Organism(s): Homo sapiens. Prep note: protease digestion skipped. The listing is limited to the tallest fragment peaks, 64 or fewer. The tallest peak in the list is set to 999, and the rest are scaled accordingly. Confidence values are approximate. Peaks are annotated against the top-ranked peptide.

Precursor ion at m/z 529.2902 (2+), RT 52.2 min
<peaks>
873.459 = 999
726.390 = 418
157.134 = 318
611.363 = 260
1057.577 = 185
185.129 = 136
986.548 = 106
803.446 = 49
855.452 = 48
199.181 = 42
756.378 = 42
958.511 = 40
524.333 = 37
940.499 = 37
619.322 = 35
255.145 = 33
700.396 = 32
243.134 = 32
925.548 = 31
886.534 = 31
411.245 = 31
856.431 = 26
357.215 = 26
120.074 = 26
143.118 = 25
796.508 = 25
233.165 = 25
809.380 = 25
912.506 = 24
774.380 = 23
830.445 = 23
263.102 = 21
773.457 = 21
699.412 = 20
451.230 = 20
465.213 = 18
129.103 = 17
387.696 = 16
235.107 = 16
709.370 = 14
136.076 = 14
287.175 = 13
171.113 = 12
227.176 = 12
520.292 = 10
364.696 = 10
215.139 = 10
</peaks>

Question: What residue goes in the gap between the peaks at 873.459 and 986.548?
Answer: Gap 113.089: leucine or isoleucine (L/I), residue mass 113.084.

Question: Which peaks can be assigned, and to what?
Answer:
y2 +HV	255.145
y3 +R	411.245
y4 +L	524.333
y5 +S	611.363
y6 +D	726.390
y7 +F	873.459
y8 +L	986.548
b2 +AL	185.129
b7	803.446
b8 +H	940.499
y6-NH3	709.370
y7-H2O	855.452
y7-NH3	856.431
a2	157.134
a8	912.506
precursor-H2O^2	520.292
precursor	1057.577
internal FD-CO	235.107
internal FD	263.102

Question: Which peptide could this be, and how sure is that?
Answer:
#1 ALFDSLRHV [99%]

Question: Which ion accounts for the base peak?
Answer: The annotation at m/z 873.459 is y7, which stands for the last 7 residues (FDSLRHV), charge 1+.

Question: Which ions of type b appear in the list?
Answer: b2, b7 and b8.